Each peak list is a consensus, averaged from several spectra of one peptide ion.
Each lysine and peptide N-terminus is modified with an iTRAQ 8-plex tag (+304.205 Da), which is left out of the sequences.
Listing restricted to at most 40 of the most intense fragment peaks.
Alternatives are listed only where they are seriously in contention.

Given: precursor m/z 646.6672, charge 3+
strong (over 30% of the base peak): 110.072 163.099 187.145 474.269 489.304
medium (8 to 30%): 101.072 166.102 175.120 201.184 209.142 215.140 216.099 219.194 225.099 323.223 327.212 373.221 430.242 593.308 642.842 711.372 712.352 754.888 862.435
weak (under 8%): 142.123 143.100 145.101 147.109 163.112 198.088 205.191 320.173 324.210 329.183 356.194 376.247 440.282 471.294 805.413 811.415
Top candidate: TINTSHVEYDTPTR
Posterior probability: 60%
Fragment annotation: H immonium = 110.072, y1 = 175.120, internal-INT = 329.183, y3-NH3 = 356.194, y3 = 373.221, y4 = 474.269

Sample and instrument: In terms of species, the sample is from Escherichia coli. The data were collected using HCD fragmentation.